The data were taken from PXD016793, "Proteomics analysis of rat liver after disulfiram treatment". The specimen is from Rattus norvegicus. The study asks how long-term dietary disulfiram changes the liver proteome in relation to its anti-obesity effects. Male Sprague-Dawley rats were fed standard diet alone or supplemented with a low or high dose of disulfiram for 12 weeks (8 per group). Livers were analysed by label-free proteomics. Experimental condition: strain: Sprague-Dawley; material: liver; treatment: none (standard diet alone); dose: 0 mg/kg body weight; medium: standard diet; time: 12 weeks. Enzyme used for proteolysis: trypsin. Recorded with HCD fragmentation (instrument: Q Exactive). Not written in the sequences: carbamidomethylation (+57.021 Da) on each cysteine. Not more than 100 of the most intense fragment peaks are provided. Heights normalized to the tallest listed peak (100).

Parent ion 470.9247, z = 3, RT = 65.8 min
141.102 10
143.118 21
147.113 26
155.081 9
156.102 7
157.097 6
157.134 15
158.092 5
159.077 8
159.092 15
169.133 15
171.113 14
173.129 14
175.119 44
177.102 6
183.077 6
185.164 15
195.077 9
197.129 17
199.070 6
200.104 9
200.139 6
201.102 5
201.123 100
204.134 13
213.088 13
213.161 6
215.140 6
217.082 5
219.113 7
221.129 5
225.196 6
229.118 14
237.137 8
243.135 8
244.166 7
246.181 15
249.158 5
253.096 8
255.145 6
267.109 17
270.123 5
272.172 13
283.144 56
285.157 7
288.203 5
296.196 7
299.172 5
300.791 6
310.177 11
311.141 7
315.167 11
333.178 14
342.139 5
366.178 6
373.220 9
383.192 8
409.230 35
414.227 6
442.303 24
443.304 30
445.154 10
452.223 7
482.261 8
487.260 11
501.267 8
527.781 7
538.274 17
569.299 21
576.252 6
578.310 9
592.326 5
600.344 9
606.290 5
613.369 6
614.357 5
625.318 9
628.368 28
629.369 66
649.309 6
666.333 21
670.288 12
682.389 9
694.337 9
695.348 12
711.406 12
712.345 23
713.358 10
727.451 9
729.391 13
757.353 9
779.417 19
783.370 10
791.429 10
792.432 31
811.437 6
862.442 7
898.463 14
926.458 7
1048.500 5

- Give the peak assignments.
  147.113 = y1, 201.123 = a2, 204.134 = y2, 229.118 = b2, 285.157 = y5(2+), 315.167 = y3-18, 333.178 = y3, 366.178 = int(VHE), 452.223 = y4-18, 527.781 = y10(2+), 569.299 = y5, 600.344 = b6, 682.389 = y6, 712.345 = b7-17, 811.437 = y7, 898.463 = y8

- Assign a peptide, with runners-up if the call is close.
  1. DIKGVSEIVHEGK - near certain
Another precursor seems to contribute: VAQWM[+15.9949]IQEPHR/3 at m/z 470.90, with 171.113 = b2, 175.119 = y1, 299.172 = b3, 409.230 = y3, 538.274 = y4, 666.333 = y5, 779.417 = y6, 926.458 = y7